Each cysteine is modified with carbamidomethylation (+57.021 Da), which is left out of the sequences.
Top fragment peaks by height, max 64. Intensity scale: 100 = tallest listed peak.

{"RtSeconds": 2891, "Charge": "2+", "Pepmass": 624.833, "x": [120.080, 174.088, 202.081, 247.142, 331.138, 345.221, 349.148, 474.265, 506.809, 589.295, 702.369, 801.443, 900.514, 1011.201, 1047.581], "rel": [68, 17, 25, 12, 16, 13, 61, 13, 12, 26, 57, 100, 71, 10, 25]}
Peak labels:
  345.221 y3
  474.265 y4
  589.295 y5
  702.369 y6
  801.443 y7
  900.514 y8
  1047.581 y9
  202.081 b2
  349.148 b3
  331.138 b3-H2O
  174.088 a2
  247.142 int(FV)
  120.080 F immonium
Candidates: {"NSFVVIDELGR": "firm"}
PTMs: none
Chemical formula: C55H89N15O18
Intensity explained: 96%
Residues whose order the peaks leave open: N1-S2, L9-R11

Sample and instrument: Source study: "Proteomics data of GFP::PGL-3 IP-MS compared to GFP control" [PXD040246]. In terms of species, the sample is from Caenorhabditis elegans. Sample conditions: material: embryos; treatment: heat stress (26 °C); extract: GFP-Trap immunoprecipitation. Digest: trypsin. The measurements used Orbitrap Exploris 480 as the mass spectrometer and HCD for fragmentation.